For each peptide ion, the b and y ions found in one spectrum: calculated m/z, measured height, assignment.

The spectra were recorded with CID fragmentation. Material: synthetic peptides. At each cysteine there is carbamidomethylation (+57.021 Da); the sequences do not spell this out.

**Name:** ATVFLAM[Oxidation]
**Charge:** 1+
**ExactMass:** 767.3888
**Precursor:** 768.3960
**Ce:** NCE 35
mass | rel. int. (%) | label
237.09 | 7 | y2
350.17 | 31 | y3
419.23 | 11 | b4
497.24 | 53 | y4
532.31 | 58 | b5
596.31 | 18 | y5
603.35 | 100 | b6
697.36 | 2 | y6

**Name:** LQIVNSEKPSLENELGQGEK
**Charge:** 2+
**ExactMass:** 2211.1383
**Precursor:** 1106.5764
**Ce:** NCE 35
mass | rel. int. (%) | label
333.18 | 1 | y3
355.23 | 5 | b3
454.30 | 2 | b4
518.26 | 10 | y5
558.78 | 1 | y10++
568.35 | 2 | b5
631.34 | 9 | y6
655.38 | 3 | b6
760.38 | 4 | y7
784.42 | 7 | b7
822.91 | 1 | y15++
874.43 | 15 | y8
876.46 | 2 | b16++
879.93 | 6 | y16++
912.51 | 7 | b8
929.46 | 12 | y17++
969.00 | 4 | b18++
986.01 | 17 | y18++
1003.47 | 8 | y9
1009.57 | 2 | b9
1033.52 | 3 | b19++
1116.55 | 2 | y10
1203.59 | 5 | y11
1209.68 | 3 | b11
1300.64 | 100 | y12
1338.73 | 7 | b12
1428.73 | 20 | y13
1452.77 | 2 | b13
1557.78 | 5 | y14
1581.81 | 6 | b14
1644.81 | 9 | y15
1694.90 | 5 | b15
1751.92 | 2 | b16
1758.85 | 8 | y16
1857.92 | 3 | y17
1879.98 | 3 | b17

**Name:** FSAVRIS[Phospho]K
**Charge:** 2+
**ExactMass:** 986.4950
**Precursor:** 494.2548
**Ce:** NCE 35
mass | rel. int. (%) | label
147.11 | 9 | y1
235.11 | 61 | b2
281.16 | 2 | b5++
292.15 | 4 | y4++
306.14 | 28 | b3
314.11 | 77 | y2
337.70 | 3 | b6++
341.69 | 14 | y5++
377.20 | 86 | y6++
405.21 | 31 | b4
420.72 | 41 | y7++
421.20 | 7 | b7++
427.20 | 62 | y3
561.31 | 88 | b5
583.30 | 66 | y4
674.40 | 100 | b6
682.36 | 45 | y5
753.40 | 70 | y6
840.43 | 17 | y7
841.40 | 17 | b7

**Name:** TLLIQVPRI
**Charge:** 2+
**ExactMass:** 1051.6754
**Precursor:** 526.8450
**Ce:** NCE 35
mass | rel. int. (%) | label
215.14 | 36 | b2
288.20 | 2 | y2
306.70 | 3 | y5++
328.22 | 49 | b3
363.24 | 4 | y6++
385.26 | 59 | y3
419.78 | 43 | y7++
441.31 | 34 | b4
461.30 | 8 | b8++
476.32 | 2 | y8++
484.32 | 45 | y4
569.37 | 12 | b5
612.38 | 100 | y5
668.43 | 25 | b6
725.47 | 55 | y6
765.49 | 2 | b7
838.55 | 60 | y7

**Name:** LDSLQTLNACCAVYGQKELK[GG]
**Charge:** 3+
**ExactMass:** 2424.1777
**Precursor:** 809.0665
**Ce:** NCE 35
mass | rel. int. (%) | label
261.16 | 10 | y1
316.15 | 6 | b3
374.24 | 6 | y2
408.73 | 1 | y6++
429.23 | 4 | b4
490.26 | 6 | y7++
503.28 | 3 | y3
539.80 | 6 | y8++
557.29 | 10 | b5
575.32 | 2 | y9++
631.38 | 7 | y4
655.33 | 5 | y10++
658.34 | 6 | b6
735.35 | 14 | y11++
759.44 | 9 | y5
770.87 | 12 | y12++
771.42 | 24 | b7
816.46 | 16 | y6
827.89 | 19 | y13++
884.43 | 42 | y14++
885.47 | 18 | b8
934.95 | 100 | y15++
956.50 | 3 | b9
961.96 | 4 | b17++
979.52 | 29 | y7
998.98 | 34 | y16++
1026.48 | 2 | b18++
1055.52 | 13 | y17++
1078.59 | 5 | y8
1083.02 | 12 | b19++
1099.04 | 43 | y18++
1116.54 | 1 | b10
1149.63 | 3 | y9
1156.55 | 9 | y19++
1309.66 | 1 | y10
1347.60 | 3 | b12
1446.67 | 2 | b13
1609.73 | 1 | b14

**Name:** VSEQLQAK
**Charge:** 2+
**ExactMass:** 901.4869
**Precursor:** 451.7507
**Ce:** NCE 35
mass | rel. int. (%) | label
147.11 | 8 | y1
187.11 | 31 | b2
218.15 | 22 | y2
316.15 | 6 | b3
346.21 | 22 | y3
358.70 | 18 | y6++
402.22 | 29 | y7++
444.21 | 12 | b4
459.29 | 20 | y4
557.29 | 8 | b5
587.35 | 51 | y5
685.35 | 12 | b6
716.39 | 100 | y6
756.39 | 22 | b7
803.43 | 69 | y7

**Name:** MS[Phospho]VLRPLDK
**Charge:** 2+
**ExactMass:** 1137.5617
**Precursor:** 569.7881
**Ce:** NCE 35
mass | rel. int. (%) | label
262.14 | 3 | y2
299.05 | 5 | b2
398.11 | 3 | b3
420.77 | 28 | y7++
472.28 | 100 | y4
496.74 | 11 | b8++
504.27 | 10 | y8++
628.38 | 12 | y5
667.30 | 57 | b5
741.46 | 9 | y6
840.53 | 1 | y7
877.44 | 3 | b7
992.46 | 14 | b8

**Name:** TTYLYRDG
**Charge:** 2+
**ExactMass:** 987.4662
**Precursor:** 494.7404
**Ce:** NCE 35
mass | rel. int. (%) | label
191.07 | 3 | y2
203.10 | 25 | b2
347.17 | 8 | y3
366.17 | 10 | b3
393.69 | 26 | y6++
399.71 | 2 | b6++
444.22 | 4 | y7++
457.22 | 8 | b7++
479.25 | 16 | b4
510.23 | 45 | y4
623.31 | 35 | y5
642.31 | 7 | b5
786.38 | 100 | y6
798.41 | 10 | b6
887.43 | 1 | y7

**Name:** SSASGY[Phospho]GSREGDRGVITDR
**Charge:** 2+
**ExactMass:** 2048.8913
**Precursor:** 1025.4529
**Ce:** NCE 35
mass | rel. int. (%) | label
290.15 | 2 | y2
391.19 | 2 | y3
494.76 | 3 | y9++
504.28 | 1 | y4
603.35 | 2 | y5
617.72 | 1 | b12++
633.19 | 2 | b6
637.33 | 1 | y11++
660.37 | 10 | y6
680.85 | 3 | y12++
690.21 | 1 | b7
695.77 | 3 | b13++
709.36 | 1 | y13++
773.82 | 9 | b15++
816.47 | 38 | y7
830.36 | 2 | b16++
880.88 | 21 | b17++
902.90 | 14 | y16++
931.50 | 12 | y8
933.35 | 3 | b9
938.40 | 33 | b18++
981.94 | 10 | y18++
988.52 | 5 | y9
1062.39 | 16 | b10
1117.56 | 3 | y10
1119.41 | 4 | b11
1234.44 | 98 | b12
1390.54 | 4 | b13
1546.63 | 1 | b15
1660.74 | 2 | y14
1717.77 | 2 | y15
1760.76 | 21 | b17
1875.83 | 100 | y17

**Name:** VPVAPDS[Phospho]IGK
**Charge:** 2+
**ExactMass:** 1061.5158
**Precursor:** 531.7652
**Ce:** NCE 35
mass | rel. int. (%) | label
197.13 | 4 | b2
296.20 | 3 | b3
317.22 | 2 | y3
348.65 | 1 | y6++
367.23 | 6 | b4
433.70 | 11 | y8++
482.23 | 100 | y9++
599.24 | 2 | y5
696.30 | 9 | y6
767.33 | 7 | y7
866.40 | 6 | y8

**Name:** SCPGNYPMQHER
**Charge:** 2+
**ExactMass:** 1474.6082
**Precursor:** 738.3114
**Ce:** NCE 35
mass | rel. int. (%) | label
248.07 | 2 | b2
304.16 | 2 | y2
441.22 | 3 | y3
516.19 | 1 | b5
537.74 | 1 | y8++
569.28 | 2 | y4
614.78 | 100 | y10++
679.25 | 6 | b6
694.80 | 2 | y11++
797.37 | 29 | y6
907.34 | 1 | b8
960.44 | 8 | y7
1074.48 | 3 | y8
1172.46 | 1 | b10
1228.55 | 16 | y10
1301.50 | 2 | b11

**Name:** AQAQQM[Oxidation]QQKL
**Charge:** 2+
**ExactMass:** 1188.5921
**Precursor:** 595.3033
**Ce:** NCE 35
mass | rel. int. (%) | label
200.10 | 36 | b2
260.20 | 32 | y2
271.14 | 8 | b3
388.26 | 8 | y3
396.21 | 12 | y6++
399.20 | 20 | b4
460.24 | 12 | y7++
495.76 | 44 | y8++
516.31 | 96 | y4
527.26 | 44 | b5
529.76 | 68 | b9++
559.78 | 56 | y9++
663.35 | 44 | y5
674.29 | 12 | b6
791.41 | 48 | y6
802.35 | 16 | b7
919.47 | 68 | y7
930.41 | 100 | b8
990.50 | 88 | y8